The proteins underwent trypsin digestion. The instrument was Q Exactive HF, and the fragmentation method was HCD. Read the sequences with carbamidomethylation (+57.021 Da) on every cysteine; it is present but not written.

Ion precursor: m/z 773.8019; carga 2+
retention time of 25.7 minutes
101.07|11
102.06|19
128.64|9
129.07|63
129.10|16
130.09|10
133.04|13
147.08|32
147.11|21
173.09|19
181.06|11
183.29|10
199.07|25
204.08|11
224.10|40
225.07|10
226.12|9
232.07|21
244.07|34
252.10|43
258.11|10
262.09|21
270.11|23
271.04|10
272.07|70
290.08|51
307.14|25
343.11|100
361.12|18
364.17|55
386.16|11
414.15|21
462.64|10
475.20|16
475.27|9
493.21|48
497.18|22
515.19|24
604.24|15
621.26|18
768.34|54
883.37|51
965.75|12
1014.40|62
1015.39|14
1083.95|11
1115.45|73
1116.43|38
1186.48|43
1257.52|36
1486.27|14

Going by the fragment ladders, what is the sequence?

The precursor's neutral mass is 1545.589 Da, given m/z 773.8019 and charge 2+.

With water plus a proton (19.018) as the starting point, the y ladder from the C-terminus reads:
y1 147.11: +128.09 = K
y2 307.14: +160.03 = C(+57.02)
y3 364.17: +57.03 = G
y4 493.21: +129.04 = E
y5 621.26: +128.05 = Q
y6 768.34: +147.08 = F
y7 883.37: +115.03 = D
y8 1014.40: +131.03 = M
y9 1115.45: +101.05 = T
y10 1186.48: +71.03 = A
y11 1257.52: +71.04 = A
Subtract the last y ion from the whole peptide (MH+): 289.08 = maybe C(+57.02) + E; order not shown

The b-ion series, read from the N-terminus, with a start of 1.007 (one proton):
b2 290.08: +289.07 = maybe C(+57.02) + E; order not shown
b3 361.12: +71.04 = A

Partial sequence: (289.07 Da)AATMDFQEGCK.

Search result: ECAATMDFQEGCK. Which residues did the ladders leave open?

- EC[Carbamidomethyl]: calculated 289.073, observed 289.07
Whole peptide: calculated 1545.590 Da, measured 1545.589.

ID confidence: 99%
Peak annotations: 101.07 is immonium Q; 102.06 is a1; 129.10 is y1-H2O; 130.09 is y1-NH3; 133.04 is immonium C(cam); 147.11 is y1; 173.09 is int AT; 204.08 is int CA-CO; 232.07 is int CA; 258.11 is int QE; 262.09 is a2; 272.07 is b2-H2O; 290.08 is b2; 307.14 is y2; 343.11 is b3-H2O; 361.12 is b3; 364.17 is y3; 414.15 is b4-H2O; 475.20 is y4-H2O; 493.21 is y4; 515.19 is b5-H2O; 604.24 is y5-NH3; 621.26 is y5; 768.34 is y6; 883.37 is y7; 1014.40 is y8; 1115.45 is y9; 1186.48 is y10; 1257.52 is y11